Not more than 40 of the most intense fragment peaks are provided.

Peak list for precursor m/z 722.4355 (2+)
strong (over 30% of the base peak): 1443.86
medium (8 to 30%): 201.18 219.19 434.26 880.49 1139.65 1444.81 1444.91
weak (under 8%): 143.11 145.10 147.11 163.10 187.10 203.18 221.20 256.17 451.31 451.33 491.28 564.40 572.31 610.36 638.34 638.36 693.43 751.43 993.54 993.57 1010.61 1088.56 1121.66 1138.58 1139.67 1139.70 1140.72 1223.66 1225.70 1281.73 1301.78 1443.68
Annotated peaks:
* 451.31 = y1
* 564.40 = y2
* 693.43 = y3
* 1010.61 = y6
* 434.26 = b1
* 491.28 = b2
* 638.34 = b3
* 751.43 = b4
* 880.49 = b5
* 993.57 = b6
* 1443.86 = precursor
Proposed sequence: (+304.21)-EGFIELK(+304.21) (low); or (+304.21)-EGFLELK(+304.21) (low)
I/L variants: identical fragment masses.

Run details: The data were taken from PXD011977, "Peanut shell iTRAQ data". The sample comes from Arachis hypogaea. The sample: run type: fraction series; material: shell; extract: high-pH reversed-phase peptide fraction; itraq channels: mixed treatment conditions. Enzymatic digestion was performed using trypsin. Recorded on TripleTOF 5600.